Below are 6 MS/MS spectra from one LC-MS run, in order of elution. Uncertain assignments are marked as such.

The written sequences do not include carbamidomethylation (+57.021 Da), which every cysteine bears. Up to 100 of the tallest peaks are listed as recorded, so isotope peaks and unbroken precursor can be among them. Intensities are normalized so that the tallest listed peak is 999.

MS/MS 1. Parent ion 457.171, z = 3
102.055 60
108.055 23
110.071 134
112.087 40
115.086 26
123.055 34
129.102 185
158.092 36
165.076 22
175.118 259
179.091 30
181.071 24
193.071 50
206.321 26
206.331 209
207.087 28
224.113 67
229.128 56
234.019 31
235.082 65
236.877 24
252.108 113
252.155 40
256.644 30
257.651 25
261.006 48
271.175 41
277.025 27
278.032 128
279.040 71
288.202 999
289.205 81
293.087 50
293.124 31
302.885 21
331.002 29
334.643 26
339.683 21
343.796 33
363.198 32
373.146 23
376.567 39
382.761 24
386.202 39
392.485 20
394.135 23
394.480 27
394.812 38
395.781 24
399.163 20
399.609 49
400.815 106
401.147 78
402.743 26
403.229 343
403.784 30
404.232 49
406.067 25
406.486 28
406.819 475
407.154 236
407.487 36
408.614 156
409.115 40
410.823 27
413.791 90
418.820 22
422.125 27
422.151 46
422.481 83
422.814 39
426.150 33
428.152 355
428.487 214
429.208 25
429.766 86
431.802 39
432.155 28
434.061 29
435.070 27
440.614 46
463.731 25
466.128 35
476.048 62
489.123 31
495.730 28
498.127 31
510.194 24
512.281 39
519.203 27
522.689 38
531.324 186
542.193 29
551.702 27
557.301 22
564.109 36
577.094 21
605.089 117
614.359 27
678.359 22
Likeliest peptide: NHEEEM(+15.99)KDLR, carrying an iron(III) ion in place of three protons (+52.911 Da) at an undetermined site [high]
Peak identities:
102.06  immonium E
110.07  immonium H
112.09  immonium R-NH3
158.09  y1-NH3
175.12  y1
224.11  a2
235.08  b2-NH3
252.11  b2
257.65  y4-NH3²⁺
271.18  y2-NH3
288.20  y2
289.21  y2 M+1
339.68  y5²⁺
386.20  y3-NH3
403.23  y3
404.23  y3 M+1
406.07  a3
434.06  b3
531.32  y4
614.36  y5-CH4SO
678.36  y5

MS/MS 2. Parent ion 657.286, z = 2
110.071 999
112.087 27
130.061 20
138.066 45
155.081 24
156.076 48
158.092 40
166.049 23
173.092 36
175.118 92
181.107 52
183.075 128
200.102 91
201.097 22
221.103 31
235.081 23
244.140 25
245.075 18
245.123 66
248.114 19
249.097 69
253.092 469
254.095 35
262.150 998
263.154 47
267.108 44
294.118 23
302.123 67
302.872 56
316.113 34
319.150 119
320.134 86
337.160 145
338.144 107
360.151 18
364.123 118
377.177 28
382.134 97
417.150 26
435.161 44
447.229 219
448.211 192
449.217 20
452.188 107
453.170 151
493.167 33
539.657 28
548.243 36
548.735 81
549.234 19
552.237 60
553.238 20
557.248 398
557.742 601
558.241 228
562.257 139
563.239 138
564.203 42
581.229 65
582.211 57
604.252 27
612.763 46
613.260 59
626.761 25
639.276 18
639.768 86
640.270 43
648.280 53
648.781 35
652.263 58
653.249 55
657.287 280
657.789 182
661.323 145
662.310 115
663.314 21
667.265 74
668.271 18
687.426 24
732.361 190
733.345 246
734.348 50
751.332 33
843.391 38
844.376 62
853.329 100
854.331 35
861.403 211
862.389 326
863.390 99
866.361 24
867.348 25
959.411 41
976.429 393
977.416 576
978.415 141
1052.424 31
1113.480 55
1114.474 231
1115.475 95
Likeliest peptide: QEEQSKDANSR, carrying a sodium ion in place of a proton (+21.982 Da) at an undetermined site [low]
Peak identities:
112.09  immonium R-NH3
158.09  y1-NH3
175.12  y1
244.14  y2-H2O
245.12  y2-NH3
262.15  y2
263.15  y2 M+1
447.23  y4
562.26  y5
648.28  parent-H2O²⁺
648.78  parent-H2O²⁺ M+1
657.29  parent²⁺
657.79  parent²⁺ M+1
867.35  b7
1052.42  b9

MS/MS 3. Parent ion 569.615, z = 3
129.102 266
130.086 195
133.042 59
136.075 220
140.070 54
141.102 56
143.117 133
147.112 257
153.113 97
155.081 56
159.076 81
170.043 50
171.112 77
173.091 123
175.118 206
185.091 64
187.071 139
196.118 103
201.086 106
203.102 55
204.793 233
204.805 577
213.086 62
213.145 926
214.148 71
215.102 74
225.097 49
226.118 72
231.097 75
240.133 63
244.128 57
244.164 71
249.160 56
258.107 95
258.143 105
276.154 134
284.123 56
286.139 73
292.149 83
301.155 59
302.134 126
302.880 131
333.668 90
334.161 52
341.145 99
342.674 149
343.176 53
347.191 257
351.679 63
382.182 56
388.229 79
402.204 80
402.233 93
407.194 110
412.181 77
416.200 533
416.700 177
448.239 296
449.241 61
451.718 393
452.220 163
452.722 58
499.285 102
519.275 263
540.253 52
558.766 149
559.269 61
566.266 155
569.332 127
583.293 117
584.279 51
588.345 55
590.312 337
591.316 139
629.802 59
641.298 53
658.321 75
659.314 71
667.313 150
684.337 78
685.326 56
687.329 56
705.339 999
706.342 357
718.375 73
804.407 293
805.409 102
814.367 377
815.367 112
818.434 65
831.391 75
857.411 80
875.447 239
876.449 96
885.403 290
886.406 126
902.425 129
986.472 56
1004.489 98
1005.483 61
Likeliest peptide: unidentified

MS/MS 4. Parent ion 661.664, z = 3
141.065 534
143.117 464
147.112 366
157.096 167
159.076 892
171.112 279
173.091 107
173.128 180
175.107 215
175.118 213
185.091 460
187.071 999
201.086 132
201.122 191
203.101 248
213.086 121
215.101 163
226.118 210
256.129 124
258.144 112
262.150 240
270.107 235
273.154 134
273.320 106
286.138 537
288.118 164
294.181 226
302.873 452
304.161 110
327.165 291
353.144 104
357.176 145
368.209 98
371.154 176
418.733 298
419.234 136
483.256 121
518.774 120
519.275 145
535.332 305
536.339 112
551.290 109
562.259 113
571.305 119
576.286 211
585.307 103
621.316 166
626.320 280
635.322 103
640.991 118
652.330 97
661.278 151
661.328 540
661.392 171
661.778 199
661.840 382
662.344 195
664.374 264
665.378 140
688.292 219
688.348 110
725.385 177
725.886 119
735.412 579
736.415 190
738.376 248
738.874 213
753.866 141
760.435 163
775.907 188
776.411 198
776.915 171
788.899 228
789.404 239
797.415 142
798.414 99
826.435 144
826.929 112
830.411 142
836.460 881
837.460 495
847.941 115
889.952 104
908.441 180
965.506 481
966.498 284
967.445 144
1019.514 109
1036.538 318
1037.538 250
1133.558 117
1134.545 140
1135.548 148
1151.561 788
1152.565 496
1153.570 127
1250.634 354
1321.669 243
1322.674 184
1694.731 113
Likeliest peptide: ESKRQFIFDVVN(+0.98)EGGEK [very low]
Peak identities:
147.11  y1
173.09  b3²⁺
258.14  y2-H2O
327.17  b3-H2O
483.26  b4-H2O
518.77  b8²⁺
519.28  b8²⁺ M+1
576.29  b9²⁺
776.41  b6
788.90  b13-NH3²⁺
789.40  b13-NH3²⁺ M+1
1019.51  b8-NH3
1036.54  b8
1037.54  b8 M+1
1133.56  b9-H2O
1134.55  b9-NH3
1135.55  b9-NH3 M+1
1151.56  b9
1152.57  b9 M+1
1153.57  b9 M+2
1250.63  b10

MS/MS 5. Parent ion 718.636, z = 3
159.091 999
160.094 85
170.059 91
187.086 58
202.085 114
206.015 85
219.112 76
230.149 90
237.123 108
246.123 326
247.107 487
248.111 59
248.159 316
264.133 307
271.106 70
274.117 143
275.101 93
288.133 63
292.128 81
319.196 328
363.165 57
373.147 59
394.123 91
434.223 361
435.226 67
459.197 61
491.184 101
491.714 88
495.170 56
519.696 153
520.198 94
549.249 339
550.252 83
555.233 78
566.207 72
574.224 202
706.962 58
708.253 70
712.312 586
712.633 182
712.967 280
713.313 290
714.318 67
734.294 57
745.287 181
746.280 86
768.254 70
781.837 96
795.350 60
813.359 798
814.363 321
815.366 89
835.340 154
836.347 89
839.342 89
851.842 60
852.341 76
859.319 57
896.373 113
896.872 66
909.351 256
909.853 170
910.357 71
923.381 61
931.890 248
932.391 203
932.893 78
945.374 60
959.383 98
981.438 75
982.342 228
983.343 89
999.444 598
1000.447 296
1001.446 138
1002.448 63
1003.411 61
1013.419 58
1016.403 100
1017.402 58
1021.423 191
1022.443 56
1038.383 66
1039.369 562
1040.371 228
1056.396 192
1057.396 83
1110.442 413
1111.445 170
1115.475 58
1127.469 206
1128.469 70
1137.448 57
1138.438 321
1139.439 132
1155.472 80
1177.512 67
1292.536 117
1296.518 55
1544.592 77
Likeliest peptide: no reliable match

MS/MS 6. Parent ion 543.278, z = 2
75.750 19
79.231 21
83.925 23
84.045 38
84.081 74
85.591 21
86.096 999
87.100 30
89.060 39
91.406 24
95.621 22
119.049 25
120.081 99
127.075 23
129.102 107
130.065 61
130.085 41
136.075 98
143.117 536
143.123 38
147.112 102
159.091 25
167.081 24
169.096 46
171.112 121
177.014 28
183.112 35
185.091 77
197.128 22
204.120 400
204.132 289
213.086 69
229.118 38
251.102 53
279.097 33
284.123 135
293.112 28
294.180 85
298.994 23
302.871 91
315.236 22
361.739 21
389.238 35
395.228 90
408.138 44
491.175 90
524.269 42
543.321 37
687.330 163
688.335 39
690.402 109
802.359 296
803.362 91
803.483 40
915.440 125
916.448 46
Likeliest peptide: none found

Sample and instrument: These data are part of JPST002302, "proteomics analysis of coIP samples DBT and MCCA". Source species: Mus musculus. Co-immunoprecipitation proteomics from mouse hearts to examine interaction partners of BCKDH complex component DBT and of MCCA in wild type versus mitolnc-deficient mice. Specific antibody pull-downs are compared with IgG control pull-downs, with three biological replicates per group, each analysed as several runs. Conditions of this sample: genotype: wild type; treatment: anti-DBT antibody pull-down. Cleaved with trypsin. Data were collected with HCD fragmentation on Q Exactive.